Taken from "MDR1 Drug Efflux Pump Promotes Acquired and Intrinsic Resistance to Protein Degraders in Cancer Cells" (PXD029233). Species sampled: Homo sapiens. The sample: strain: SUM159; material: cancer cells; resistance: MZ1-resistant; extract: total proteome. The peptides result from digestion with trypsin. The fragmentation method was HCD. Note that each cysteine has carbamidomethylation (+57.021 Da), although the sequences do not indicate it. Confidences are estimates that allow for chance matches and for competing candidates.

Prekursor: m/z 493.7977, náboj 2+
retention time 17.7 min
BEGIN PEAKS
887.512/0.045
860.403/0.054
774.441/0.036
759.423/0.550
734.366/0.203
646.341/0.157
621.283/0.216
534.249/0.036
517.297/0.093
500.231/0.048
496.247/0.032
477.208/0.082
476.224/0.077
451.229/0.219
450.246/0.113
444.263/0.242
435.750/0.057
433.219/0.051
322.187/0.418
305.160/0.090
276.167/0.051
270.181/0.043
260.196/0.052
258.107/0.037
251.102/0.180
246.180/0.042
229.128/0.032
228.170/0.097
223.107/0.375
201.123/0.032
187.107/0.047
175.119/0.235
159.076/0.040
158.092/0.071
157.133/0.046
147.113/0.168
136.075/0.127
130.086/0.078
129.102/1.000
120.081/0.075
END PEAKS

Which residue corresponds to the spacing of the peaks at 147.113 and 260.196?
The gap comes to 113.083. The residue that fits is leucine or isoleucine (L/I), residue mass 113.084.

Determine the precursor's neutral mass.
The calculation (m/z − 1.00728) × 2 returns 985.581 Da.

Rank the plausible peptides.
VKLEEQLK
Match probability: 0.99
Lower-ranked matches: none

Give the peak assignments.
129.102 y1-18
759.423 y6
444.263 y7^2+
147.113 y1
646.341 y5
228.170 b2
517.297 y4
130.086 y1-17
435.750 y7-17^2+
260.196 y2
500.231 int LEEQ
887.512 y7